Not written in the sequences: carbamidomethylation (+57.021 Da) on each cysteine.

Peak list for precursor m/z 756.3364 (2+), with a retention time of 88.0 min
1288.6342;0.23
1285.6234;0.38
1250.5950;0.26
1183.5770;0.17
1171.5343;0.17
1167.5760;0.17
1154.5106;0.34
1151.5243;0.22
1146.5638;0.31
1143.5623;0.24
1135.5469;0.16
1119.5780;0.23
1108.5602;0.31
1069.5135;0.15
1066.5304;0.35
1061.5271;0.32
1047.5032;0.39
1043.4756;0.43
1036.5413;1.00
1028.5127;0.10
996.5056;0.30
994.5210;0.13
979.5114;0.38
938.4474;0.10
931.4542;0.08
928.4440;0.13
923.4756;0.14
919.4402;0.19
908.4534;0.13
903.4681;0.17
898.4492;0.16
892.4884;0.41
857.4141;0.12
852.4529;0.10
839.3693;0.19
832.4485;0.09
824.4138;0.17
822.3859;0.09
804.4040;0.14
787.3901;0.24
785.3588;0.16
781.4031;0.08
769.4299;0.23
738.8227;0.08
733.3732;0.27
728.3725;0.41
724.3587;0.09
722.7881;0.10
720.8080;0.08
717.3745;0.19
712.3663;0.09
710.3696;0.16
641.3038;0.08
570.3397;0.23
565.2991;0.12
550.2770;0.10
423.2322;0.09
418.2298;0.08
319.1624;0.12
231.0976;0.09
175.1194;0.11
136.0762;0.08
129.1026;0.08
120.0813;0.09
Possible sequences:
* DPQQDAEYFVDGK - 0.99
Modifications: none | Formula: C66H94N16O25 | Calculated monoisotopic mass: 1510.6576 Da | Error: +0.4 ppm | Share of listed intensity explained: 18% | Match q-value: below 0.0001 | Order not shown by the fragments: D1-Q3, D11-K13
Ion assignments: 120.0813 -> imm F, 129.1026 -> y1-H2O, 136.0762 -> imm Y, 319.1624 -> y3, 418.2298 -> y4, 565.2991 -> y5, 641.3038 -> y11-H2O^2, 728.3725 -> y6, 857.4141 -> y7, 928.4440 -> y8, 1043.4756 -> y9, 1154.5106 -> y10-NH3, 1171.5343 -> y10

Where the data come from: The study covers Homo sapiens and Toxoplasma gondii RH. Sample details: strain: RH AP2XII-1 mAID / AP2XI-2 mAID; material: infected human foreskin fibroblast cells; genotype: AP2XII-1 and AP2XI-2 conditional double knockdown (auxin-inducible degron); treatment: indole-3-acetic acid (AP2 depletion); time: 48 h; medium: DMEM with 10% fetal bovine serum. Proteins were proteolysed with trypsin. Data acquired on Q Exactive HF.